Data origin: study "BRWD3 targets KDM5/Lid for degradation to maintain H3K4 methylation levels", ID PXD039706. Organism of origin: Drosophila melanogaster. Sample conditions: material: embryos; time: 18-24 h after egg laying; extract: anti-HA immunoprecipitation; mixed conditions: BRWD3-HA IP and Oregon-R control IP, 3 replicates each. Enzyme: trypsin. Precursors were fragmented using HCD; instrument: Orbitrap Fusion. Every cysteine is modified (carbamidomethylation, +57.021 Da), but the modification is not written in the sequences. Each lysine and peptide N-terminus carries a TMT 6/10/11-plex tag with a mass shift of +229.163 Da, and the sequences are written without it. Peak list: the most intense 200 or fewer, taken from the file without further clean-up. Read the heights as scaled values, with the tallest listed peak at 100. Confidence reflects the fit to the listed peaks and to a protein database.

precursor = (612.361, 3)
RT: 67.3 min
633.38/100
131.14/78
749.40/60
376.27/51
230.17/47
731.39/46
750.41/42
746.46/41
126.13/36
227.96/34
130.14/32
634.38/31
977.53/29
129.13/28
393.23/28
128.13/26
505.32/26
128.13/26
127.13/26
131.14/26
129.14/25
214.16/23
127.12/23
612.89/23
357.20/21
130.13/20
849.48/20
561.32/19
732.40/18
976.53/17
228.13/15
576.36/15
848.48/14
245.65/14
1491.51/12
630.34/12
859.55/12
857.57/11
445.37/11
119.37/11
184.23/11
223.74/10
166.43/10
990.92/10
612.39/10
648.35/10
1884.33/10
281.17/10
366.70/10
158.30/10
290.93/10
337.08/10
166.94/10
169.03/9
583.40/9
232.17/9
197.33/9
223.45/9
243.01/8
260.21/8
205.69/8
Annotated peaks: 376.27 y1, 505.32 y2, 576.36 y3, 633.38 y4, 746.46 y5, 859.55 y6, 393.23 b1, 561.32 b3, 648.35 b4, 749.40 b5, 848.48 b6, 976.53 b7, 630.34 b4-H2O, 731.39 b5-H2O, 228.13 internal VQ, 230.17 intact tag, 126.13 reporter ion, 127.12 reporter ion, 127.13 reporter ion, 128.13 reporter ion, 128.13 reporter ion, 129.13 reporter ion, 129.14 reporter ion, 130.13 reporter ion, 130.14 reporter ion, 131.14 reporter ion, 131.14 reporter ion, 634.38 y4 iso1, 732.40 b5-H2O iso1, 750.41 b5 iso1
Suggested sequence: YPASTVQILGAEK (confident)
Mods: only the fixed ones | Chemical formula: C78[13C]8H141N17[15N]2O24 | Monoisotopic mass: 1834.0606 Da | Explained intensity: 70% | From protein: Nucleolar protein 56 (Nop56, Q8IGT5) | Protein positions: 322-334 | Order taken from the database: P2-A3